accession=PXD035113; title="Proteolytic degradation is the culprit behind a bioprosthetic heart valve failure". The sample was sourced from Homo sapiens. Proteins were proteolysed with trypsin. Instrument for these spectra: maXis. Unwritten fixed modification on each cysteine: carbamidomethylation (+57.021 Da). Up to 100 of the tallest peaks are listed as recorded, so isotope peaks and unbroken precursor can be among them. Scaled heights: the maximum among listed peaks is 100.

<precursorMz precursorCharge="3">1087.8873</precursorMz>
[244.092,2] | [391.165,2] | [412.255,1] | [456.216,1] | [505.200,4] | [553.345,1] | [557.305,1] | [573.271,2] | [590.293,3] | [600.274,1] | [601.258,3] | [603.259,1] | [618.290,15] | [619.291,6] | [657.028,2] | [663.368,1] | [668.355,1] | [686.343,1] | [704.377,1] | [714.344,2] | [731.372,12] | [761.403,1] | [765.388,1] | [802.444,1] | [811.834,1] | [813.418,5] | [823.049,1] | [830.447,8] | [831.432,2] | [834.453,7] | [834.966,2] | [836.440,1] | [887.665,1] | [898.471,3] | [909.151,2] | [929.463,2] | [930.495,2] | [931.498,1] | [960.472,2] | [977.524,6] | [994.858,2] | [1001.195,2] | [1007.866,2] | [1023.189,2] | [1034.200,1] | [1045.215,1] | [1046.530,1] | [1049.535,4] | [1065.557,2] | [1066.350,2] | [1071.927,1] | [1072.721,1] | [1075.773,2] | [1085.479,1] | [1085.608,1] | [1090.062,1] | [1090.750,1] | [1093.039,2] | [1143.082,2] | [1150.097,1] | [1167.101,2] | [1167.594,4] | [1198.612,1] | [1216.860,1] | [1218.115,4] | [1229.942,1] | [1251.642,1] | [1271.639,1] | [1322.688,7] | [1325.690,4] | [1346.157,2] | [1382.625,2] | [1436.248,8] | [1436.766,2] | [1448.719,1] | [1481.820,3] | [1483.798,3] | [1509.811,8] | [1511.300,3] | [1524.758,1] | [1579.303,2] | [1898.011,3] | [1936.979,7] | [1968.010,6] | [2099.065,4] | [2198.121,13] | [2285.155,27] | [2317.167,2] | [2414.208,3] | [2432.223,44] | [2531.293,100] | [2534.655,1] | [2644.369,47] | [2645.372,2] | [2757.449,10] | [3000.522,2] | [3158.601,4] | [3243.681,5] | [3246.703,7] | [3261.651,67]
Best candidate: DQFNLIVFSTEATQWRPSLVPASAENVNK - secure, 99%
PTMs: none; Calculated monoisotopic mass: 3260.6466 Da; Matched intensity: 81%; Bonds covered: 14 of 28; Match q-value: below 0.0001; Protein match: Inter-alpha-trypsin inhibitor heavy chain H4 (ITIH4, Q14624); Location: 308-336; Measured neutral mass: 3260.640 Da; Residues whose order the peaks leave open: D1-Q2, T10-E11, A12-T13, P17-V20, P21-K29
Fragment assignments: y9 at 929.463; y13 at 1325.690; y13 2+ at 663.368; y14 at 1481.820; y15 2+ at 834.453; y16 2+ at 898.471; y18 at 1968.010; y20 at 2198.121; y21 at 2285.155; y21 2+ at 1143.082; y22 at 2432.223; y23 at 2531.293; y24 at 2644.369; y24 2+ at 1322.688; y25 at 2757.449; y26 2+ at 1436.248; y27 2+ at 1509.811; b2 at 244.092; b3 at 391.165; b4 at 505.200; b5 at 618.290; b6 at 731.372; b7 at 830.447; b8 at 977.524; b16 at 1936.979; b20 2+ at 1167.101; y22-H2O at 2414.208; y27-H2O at 3000.522; b5-H2O at 600.274; b5-NH3 at 601.258; b6-NH3 at 714.344; b7-NH3 at 813.418; b8-NH3 at 960.472; b9-H2O at 1046.530; b13-H2O at 1448.719; a5 at 590.293; a7 at 802.444; prec at 3261.651; b5 iso1 at 619.291; b20 2+ iso1 at 1167.594; y24 iso1 at 2645.372